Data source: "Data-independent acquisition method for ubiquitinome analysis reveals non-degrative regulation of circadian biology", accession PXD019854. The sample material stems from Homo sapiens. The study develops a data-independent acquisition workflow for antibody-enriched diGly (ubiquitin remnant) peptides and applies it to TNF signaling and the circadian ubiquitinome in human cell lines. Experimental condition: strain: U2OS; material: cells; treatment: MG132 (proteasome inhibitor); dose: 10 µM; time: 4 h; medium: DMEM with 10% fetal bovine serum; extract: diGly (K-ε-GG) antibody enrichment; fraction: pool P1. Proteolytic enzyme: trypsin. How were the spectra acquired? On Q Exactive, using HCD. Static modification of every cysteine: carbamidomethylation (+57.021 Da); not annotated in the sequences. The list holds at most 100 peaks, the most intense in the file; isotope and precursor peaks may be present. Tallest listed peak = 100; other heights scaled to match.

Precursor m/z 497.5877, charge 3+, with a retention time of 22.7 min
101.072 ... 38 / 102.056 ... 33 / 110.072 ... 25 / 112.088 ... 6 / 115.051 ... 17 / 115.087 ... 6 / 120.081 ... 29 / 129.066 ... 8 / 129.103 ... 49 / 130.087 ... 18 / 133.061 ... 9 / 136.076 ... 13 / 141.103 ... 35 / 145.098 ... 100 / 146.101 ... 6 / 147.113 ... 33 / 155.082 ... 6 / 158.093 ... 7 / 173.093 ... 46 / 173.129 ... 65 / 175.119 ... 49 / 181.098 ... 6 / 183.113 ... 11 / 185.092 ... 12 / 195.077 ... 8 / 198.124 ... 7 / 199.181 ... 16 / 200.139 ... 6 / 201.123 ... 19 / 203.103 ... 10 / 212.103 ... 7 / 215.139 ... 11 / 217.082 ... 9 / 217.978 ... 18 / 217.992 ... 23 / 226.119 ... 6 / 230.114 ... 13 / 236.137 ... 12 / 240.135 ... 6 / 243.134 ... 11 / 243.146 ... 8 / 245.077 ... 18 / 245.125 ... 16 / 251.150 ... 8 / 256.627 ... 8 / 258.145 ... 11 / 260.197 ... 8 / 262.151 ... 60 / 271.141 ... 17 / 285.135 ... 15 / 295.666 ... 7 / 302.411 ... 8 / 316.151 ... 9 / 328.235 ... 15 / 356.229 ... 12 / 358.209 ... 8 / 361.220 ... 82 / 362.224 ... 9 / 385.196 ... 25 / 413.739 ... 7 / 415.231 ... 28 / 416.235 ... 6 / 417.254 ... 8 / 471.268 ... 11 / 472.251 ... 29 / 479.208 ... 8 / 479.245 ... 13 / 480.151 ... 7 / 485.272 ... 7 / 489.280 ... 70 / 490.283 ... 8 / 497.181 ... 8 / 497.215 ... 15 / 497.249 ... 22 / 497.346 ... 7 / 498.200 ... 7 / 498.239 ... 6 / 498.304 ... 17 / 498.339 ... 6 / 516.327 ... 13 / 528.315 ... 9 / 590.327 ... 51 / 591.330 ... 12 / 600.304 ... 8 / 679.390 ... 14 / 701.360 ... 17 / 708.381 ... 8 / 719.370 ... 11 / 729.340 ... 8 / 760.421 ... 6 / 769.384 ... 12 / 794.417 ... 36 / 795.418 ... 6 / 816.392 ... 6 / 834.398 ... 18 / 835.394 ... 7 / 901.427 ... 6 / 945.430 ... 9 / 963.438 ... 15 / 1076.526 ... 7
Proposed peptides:
1. TAK(+114.04)IEDETQVSR [confident]
PTMs: a diglycine remnant of ubiquitin on K3
Formula: C60H103N19O25
Theoretical neutral mass: 1489.7372 Da
Mass error: +2.7 ppm
Protein: Mediator of RNA polymerase II transcription subunit 22 (MED22, Q15528)
Location: 39-50
Fragment ions:
  101.07 imm. Q
  102.06 imm. E
  112.09 imm. R-NH3
  145.10 a_2
  146.10 a_2 isotope
  155.08 b_2-H2O
  158.09 y_1-NH3
  173.09 b_2
  175.12 y_1
  212.10 internal TQ-H2O
  215.14 internal IE-CO
  217.08 internal ED-CO
  230.11 internal TQ
  236.14 y_4-H2O 2+
  243.13 internal IE
  245.08 internal ED
  245.13 y_2-NH3
  262.15 y_2
  295.67 y_5 2+
  328.24 internal K(+114.04)I-CO
  356.23 internal K(+114.04)I
  361.22 y_3
  362.22 y_3 isotope
  415.23 b_3
  416.24 b_3 isotope
  471.27 y_4-H2O
  472.25 y_4-NH3
  485.27 internal K(+114.04)IE
  489.28 y_4
  490.28 y_4 isotope
  528.32 b_4
  590.33 y_5
  591.33 y_5 isotope
  600.30 internal K(+114.04)IED
  701.36 y_6-H2O
  719.37 y_6
  816.39 y_7-H2O
  834.40 y_7
  835.39 y_7 isotope
  901.43 b_7
  945.43 y_8-H2O
  963.44 y_8
  1076.53 y_9